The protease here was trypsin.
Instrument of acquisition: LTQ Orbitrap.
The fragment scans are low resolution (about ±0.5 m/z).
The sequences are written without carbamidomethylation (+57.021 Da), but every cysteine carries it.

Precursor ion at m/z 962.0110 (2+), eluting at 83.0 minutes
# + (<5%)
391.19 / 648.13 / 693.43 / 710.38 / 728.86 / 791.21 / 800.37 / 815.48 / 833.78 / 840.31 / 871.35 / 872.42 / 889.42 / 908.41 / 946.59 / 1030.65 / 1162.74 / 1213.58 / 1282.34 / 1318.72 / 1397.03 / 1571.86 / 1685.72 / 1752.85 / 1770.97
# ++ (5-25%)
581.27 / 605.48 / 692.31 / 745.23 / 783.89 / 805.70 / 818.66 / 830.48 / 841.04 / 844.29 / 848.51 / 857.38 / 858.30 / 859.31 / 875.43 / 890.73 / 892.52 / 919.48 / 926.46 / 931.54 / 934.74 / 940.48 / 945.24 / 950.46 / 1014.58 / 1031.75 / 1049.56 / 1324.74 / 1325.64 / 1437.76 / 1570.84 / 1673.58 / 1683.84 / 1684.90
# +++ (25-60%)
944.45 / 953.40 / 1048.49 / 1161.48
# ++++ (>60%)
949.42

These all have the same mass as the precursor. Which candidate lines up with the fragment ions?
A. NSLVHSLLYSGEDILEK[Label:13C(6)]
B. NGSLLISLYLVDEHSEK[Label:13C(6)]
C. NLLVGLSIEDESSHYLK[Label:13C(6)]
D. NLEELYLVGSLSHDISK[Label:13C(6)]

D fits best.

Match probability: 0.99
Identified fragments:
ion	m/z
y9	949.42
p-H2O^2	953.40
y10	1048.49
y11	1161.48
y12	1324.74
y8	892.52
b6-NH3	745.23
y6	692.31
b15	1683.84
y9 iso1	950.46
y13	1437.76
b7-NH3	858.30
b14	1570.84
b7	875.43
y15^2	848.51
y9-H2O	931.54
b15 iso1	1684.90
b9-NH3	1014.58
b7-H2O	857.38
y12 iso1	1325.64
y10 iso1	1049.56
y5	605.48
y14^2	783.89
b16	1770.97
b11-H2O	1213.58
b14 iso1	1571.86
b12	1318.72
a8	946.59
y10-H2O	1030.65
b16-H2O	1752.85
y6 iso1	693.43